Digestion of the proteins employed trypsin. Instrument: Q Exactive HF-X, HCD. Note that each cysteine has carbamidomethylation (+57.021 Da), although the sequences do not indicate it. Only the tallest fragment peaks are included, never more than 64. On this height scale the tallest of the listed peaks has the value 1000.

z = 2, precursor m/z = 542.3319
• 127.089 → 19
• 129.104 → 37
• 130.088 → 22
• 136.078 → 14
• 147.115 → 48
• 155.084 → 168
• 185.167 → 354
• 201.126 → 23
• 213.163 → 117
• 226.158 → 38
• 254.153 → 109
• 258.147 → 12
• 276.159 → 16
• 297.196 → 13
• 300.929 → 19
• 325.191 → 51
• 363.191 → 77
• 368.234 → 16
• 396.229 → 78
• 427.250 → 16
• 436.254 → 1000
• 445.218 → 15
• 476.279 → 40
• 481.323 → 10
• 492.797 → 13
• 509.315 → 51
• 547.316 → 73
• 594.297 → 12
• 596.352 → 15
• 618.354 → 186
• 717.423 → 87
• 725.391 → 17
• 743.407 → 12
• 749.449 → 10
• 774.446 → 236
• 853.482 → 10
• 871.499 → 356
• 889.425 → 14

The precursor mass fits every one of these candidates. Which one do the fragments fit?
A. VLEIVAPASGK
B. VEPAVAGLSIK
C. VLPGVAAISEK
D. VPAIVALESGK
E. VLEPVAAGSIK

Option C, VLPGVAAISEK. Ion types: b and y; matched: 5 for A, 2 for B, 12 for C, 2 for D and 5 for E.

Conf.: very high
Fragment assignments:
147.12	y1 +K
276.16	y2 +E
363.19	y3 +S
476.28	y4 +I
547.32	y5 +A
618.35	y6 +A
717.42	y7 +V
774.45	y8 +G
871.50	y9 +P
436.25	y9++
492.80	y10++ +L
213.16	b2 +VL
129.10	y1-H2O
130.09	y1-NH3
258.15	y2-H2O
853.48	y9-H2O
427.25	y9-H2O++
185.17	a2
127.09	internal PG-CO
155.08	internal PG
201.13	internal IS
254.15	internal PGV
325.19	internal PGVA
396.23	internal PGVAA
509.32	internal PGVAAI